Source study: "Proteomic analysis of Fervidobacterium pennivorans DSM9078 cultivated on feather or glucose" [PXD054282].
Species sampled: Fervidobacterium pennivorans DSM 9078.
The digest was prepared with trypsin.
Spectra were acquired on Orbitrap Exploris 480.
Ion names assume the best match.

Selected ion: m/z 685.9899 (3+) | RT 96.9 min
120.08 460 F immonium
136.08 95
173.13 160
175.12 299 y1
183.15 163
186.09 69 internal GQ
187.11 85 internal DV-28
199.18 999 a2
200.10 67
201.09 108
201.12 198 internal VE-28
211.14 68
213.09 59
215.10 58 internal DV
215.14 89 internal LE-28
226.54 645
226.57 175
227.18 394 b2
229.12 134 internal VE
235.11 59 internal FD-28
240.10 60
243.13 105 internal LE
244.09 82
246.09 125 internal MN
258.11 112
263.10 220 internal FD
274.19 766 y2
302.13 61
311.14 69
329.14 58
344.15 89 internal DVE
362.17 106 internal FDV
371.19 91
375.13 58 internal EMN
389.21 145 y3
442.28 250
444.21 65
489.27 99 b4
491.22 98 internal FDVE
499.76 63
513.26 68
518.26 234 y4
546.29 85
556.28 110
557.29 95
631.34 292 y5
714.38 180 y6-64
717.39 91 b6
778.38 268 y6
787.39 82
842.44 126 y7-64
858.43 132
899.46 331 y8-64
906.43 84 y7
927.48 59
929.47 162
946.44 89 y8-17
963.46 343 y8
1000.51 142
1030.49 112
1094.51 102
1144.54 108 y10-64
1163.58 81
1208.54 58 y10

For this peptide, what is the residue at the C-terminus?
R = arginine.

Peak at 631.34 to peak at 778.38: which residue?
The residue mass of methionine (M) with oxidation is 147.04, which matches the gap of 147.04.

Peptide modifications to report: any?
Yes. Modification(s): oxidation on M12.

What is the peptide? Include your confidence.
1. LIFDVEMNMGQM(ox)LEDVR, 99%

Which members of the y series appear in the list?
y1, y2, y3, y4, y5, y6, y7, y8 and y10.